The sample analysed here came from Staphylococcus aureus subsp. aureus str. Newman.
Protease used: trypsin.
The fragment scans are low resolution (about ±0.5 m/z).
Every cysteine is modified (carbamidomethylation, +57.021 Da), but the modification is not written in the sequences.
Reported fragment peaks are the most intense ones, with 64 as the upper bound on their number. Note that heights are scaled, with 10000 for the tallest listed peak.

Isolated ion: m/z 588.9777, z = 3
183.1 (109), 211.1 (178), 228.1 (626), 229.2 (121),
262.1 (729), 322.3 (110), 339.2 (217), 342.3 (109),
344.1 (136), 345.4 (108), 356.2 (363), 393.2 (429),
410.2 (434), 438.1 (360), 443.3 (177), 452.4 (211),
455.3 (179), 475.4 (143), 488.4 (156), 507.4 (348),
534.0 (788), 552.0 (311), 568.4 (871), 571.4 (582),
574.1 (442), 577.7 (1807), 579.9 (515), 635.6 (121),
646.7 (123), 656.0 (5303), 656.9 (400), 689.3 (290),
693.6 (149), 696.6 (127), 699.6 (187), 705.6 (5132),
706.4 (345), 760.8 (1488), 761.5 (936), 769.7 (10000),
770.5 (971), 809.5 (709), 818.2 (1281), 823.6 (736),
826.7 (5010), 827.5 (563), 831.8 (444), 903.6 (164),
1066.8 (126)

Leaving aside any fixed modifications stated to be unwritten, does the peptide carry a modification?
Nope.

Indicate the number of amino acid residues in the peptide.
It has 15 residues.

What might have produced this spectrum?
LNQVMLYVDDVEKAK
Estimated probability: 99%

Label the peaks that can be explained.
689.3 = y6; 452.4 = y8 2+; 534.0 = y9 2+; 656.0 = y11 2+; 705.6 = y12 2+; 769.7 = y13 2+; 826.7 = y14 2+; 228.1 = b2; 356.2 = b3; 818.2 = y14-NH3 2+; 339.2 = b3-NH3; 438.1 = b4-NH3; 568.4 = b5-H2O; 760.8 = y13-H2O 2+ or y13-NH3 2+

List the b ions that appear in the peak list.
b2 and b3.

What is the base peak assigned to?
m/z 769.7: y13 2+, the last 13 residues (QVMLYVDDVEKAK), charge 2+.

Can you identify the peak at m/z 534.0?
m/z 534.0 is identified as y9 2+, representing the last 9 residues (YVDDVEKAK), charge 2+.